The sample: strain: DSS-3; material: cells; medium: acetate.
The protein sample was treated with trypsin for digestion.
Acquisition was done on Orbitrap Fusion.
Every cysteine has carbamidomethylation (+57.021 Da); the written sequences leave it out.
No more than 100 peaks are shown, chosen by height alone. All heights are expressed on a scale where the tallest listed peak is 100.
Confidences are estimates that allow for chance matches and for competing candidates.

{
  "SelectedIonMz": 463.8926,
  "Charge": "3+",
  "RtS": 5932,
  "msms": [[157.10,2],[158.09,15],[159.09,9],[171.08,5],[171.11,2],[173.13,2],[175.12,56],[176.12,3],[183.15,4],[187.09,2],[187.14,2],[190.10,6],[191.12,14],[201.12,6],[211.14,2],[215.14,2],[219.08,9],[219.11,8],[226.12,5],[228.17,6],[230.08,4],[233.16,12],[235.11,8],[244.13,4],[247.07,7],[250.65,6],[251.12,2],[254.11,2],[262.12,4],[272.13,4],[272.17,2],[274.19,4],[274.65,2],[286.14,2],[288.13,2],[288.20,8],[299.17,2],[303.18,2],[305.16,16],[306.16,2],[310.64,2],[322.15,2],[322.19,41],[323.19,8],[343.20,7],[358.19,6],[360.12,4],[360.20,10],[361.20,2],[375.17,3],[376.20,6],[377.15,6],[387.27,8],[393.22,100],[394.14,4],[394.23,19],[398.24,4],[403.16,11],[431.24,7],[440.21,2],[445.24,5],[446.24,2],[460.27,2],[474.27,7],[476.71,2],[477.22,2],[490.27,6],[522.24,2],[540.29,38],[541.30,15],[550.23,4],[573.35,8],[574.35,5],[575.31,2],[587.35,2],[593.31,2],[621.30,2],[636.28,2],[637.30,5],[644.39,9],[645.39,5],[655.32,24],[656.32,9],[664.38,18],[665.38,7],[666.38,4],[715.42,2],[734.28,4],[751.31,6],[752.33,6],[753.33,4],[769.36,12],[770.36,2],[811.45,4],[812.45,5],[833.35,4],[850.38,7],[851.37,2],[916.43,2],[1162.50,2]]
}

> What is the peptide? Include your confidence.
VKDMFNDFAFR [0.99]

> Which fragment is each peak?
393.22 → y3
175.12 → y1
322.19 → y2
540.29 → y4
655.32 → y5
394.23 → y3 isotope
305.16 → y2-NH3
158.09 → y1-NH3
541.30 → y4 isotope
191.12 → internal FA-CO
769.36 → y6
219.08 → internal DM-CO
656.32 → y5 isotope
219.11 → internal FA
323.19 → y2 isotope
850.38 → b7
247.07 → internal DM
343.20 → b3
752.33 → y6-NH3
376.20 → y3-NH3
377.15 → internal FND
228.17 → b2
637.30 → y5-H2O
244.13 → internal KD
230.08 → internal ND
753.33 → y6-NH3 isotope
833.35 → b7-NH3
394.14 → internal DMF
262.12 → internal FN
375.17 → internal KDM
176.12 → y1 isotope
770.36 → y6 isotope
916.43 → y7
1162.50 → y9
593.31 → a5
211.14 → b2-NH3
306.16 → y2-NH3 isotope
621.30 → b5
522.24 → internal KDMF